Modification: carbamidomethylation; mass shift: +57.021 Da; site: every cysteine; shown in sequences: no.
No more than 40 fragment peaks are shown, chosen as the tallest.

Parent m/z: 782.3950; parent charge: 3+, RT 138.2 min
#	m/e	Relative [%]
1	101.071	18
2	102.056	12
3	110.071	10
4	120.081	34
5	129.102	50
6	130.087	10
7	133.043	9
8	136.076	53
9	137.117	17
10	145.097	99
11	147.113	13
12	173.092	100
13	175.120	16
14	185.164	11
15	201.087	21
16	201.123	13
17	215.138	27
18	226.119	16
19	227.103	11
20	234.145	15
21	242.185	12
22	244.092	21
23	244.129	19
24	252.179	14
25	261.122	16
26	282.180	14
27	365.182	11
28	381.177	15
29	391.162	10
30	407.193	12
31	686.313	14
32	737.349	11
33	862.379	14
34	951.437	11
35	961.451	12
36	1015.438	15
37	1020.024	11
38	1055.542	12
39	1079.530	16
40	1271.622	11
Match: TAAENEFVVLKKDVDAAYM[+15.9949]SK (0.99)
Mass error: +0.5 ppm
Intensity explained: 73%
Bonds covered: 10 of 20
Precursor neutral mass: 2344.163 Da
Ion assignments: 102.056 E immonium; 120.081 F immonium; 129.102 y(1)-H2O; 130.087 y(1)-NH3; 136.076 Y immonium; 145.097 a(2); 147.113 y(1); 173.092 b(2); 201.087 int AE; 226.119 b(3)-H2O; 234.145 y(2); 242.185 int LK; 244.092 int EN; 244.129 b(3); 381.177 y(3); 391.162 int NEF; 686.313 y(6); 737.349 y(7)-CH4SO; 862.379 b(8); 951.437 y(9)-CH4SO; 961.451 b(9); 1015.438 y(9); 1079.530 y(10)-CH4SO; 1271.622 y(11)

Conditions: Sample: Homo sapiens. Experimental condition: material: breast tumour tissue (FFPE) spiked with super-SILAC mix. The peptides result from digestion with trypsin. Dissociation method: HCD.